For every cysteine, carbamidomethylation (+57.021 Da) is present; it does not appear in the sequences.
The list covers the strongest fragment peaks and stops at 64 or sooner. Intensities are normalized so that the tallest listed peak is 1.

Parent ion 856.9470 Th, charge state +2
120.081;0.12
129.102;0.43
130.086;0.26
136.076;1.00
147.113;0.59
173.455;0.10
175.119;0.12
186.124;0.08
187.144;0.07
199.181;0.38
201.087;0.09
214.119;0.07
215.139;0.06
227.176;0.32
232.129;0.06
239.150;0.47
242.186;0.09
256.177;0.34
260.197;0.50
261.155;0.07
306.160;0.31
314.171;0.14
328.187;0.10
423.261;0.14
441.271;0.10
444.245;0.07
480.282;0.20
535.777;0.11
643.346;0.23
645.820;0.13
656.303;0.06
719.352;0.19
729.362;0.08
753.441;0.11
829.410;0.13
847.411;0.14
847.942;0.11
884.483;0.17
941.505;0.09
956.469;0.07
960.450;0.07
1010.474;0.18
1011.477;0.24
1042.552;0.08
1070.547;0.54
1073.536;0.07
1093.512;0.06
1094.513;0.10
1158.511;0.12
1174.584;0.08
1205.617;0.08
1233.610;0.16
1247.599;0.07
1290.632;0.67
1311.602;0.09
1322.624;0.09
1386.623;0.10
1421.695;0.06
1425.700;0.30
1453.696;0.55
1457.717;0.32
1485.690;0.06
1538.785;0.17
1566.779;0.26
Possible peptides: {"VRPWTLMGEYGYLK": "near certain, 99%"}
Monoisotopic mass: 1711.8756 Da | Backbone bonds with an ion: 11 of 13 | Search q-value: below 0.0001 | Order not shown by the fragments: V1-R2, P3-W4
Ion assignments: 129.102 is y1-H2O, 130.086 is y1-NH3, 136.076 is immonium Y, 147.113 is y1, 187.144 is int TL-CO, 215.139 is int TL, 239.150 is b2-NH3, 242.186 is y2-H2O, 256.177 is b2, 260.197 is y2, 423.261 is y3, 480.282 is y4, 535.777 is b9^2, 643.346 is y5, 645.820 is b11^2, 729.362 is y12^2, 753.441 is b6, 829.410 is y7, 847.942 is parent-H2O^2, 884.483 is b7, 941.505 is b8, 960.450 is y8, 1042.552 is a9, 1070.547 is b9, 1073.536 is y9, 1174.584 is y10, 1205.617 is a10, 1233.610 is b10, 1290.632 is b11, 1425.700 is a12, 1453.696 is b12, 1457.717 is y12, 1538.785 is a13, 1566.779 is b13

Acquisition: Species listed for the study: Sulfurospirillum multivorans and Sulfurospirillum cavolei NBRC 109482. Proteolysis: trypsin. How were the spectra acquired? On Orbitrap Fusion, using HCD.